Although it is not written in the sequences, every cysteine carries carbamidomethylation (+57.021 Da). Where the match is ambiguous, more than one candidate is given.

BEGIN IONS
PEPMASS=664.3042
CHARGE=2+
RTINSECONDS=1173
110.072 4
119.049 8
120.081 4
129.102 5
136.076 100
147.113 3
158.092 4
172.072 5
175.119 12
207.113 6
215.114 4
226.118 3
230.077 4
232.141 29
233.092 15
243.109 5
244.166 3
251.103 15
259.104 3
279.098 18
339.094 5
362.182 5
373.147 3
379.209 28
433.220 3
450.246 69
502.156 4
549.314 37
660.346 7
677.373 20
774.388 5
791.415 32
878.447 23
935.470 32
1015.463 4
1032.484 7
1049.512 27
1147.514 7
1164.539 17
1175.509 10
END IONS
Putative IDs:
  YDNGSNQVAFGR 99%
Mods: none | Molecular formula: C56H82N18O20 | Calculated mass: 1326.5953 Da | Mass error: -1.1 ppm | Explained intensity: 88% | Backbone bonds with an ion: 11 of 11 | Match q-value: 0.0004 | Precursor neutral mass: 1326.594 Da | Termini: one end was not made by the enzyme | Order taken from the database: none
Peaks accounted for: 136.076 = imm. Y, 450.246 = y4, 549.314 = y5, 935.470 = y9, 791.415 = y7, 232.141 = y2, 379.209 = y3, 1049.512 = y10, 878.447 = y8, 677.373 = y6, 279.098 = b2, 1164.539 = y11, 251.103 = a2, 175.119 = y1, 660.346 = y6-NH3, 1032.484 = y10-NH3, 1147.514 = y11-NH3, 774.388 = y7-NH3, 362.182 = y3-NH3, 243.109 = internal NQ, 172.072 = internal NG, 215.114 = y2-NH3, 158.092 = y1-NH3, 120.081 = imm. F, 230.077 = internal DN, 433.220 = y4-NH3, 259.104 = internal NGS, 373.147 = internal NGSN

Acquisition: The biological material was derived from Homo sapiens. The sample: material: sputum. Enzymatic digestion was performed using trypsin. Tandem mass spectra were obtained on Q Exactive HF.